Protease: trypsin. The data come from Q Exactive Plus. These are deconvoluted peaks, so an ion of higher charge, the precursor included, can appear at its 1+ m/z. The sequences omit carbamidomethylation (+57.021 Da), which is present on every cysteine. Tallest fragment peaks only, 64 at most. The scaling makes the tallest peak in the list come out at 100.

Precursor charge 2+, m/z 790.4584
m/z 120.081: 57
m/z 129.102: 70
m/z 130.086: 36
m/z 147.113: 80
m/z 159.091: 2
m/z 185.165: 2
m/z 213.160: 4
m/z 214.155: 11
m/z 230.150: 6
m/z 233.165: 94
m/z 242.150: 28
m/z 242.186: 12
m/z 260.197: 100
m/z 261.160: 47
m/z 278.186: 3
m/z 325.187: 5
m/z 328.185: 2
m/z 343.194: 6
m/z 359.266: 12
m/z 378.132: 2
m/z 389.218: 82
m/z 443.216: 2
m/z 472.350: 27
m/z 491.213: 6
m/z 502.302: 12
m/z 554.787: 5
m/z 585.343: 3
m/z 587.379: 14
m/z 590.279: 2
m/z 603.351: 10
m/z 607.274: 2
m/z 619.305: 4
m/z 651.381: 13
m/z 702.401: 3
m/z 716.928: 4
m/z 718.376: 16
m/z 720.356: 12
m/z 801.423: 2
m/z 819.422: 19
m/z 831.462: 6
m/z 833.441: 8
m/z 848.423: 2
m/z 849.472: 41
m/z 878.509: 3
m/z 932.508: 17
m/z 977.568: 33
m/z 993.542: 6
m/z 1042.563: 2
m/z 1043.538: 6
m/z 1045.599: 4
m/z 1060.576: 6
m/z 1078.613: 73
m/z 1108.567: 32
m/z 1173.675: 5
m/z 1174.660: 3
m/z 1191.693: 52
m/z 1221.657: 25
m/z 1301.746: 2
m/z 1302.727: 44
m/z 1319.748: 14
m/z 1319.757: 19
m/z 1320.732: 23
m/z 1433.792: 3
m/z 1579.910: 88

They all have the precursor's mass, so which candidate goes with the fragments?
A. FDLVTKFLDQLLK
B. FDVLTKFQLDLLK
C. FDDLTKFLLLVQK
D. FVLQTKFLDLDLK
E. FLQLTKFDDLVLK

Candidate E, FLQLTKFDDLVLK. The counts of b and y ions that match are 5 for A, 5 for B, 6 for C, 7 for D and 23 for E.

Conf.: very high, 99%
Peaks accounted for: {"260.197": "y2", "233.165": "a2", "1579.910": "precursor", "389.218": "b3", "147.113": "y1", "1078.613": "y9", "129.102": "y1-H2O", "120.081": "imm(F)", "1191.693": "y10", "261.160": "b2", "849.472": "y7", "130.086": "y1-NH3", "977.568": "y8", "1108.567": "b9", "242.150": "LQ internal", "472.350": "y4", "1221.657": "b10", "1320.732": "b11", "1319.757": "y11", "587.379": "y5", "651.381": "y11-H2O(2+)", "242.186": "y2-H2O", "359.266": "y3", "502.302": "b4", "214.155": "LQ-CO internal", "603.351": "b5", "993.542": "b8", "831.462": "y7-H2O", "491.213": "FDDL internal", "230.150": "TK internal", "343.194": "y6-NH3(2+)", "554.787": "b9(2+)", "1173.675": "y10-H2O", "213.160": "LV internal", "716.928": "y12(2+)", "878.509": "b7", "1174.660": "y10-NH3", "585.343": "b5-H2O", "1433.792": "b12", "702.401": "y6", "328.185": "DLV internal", "443.216": "DDLV internal", "378.132": "FDD internal", "185.165": "LV-CO internal", "1301.746": "y11-H2O"}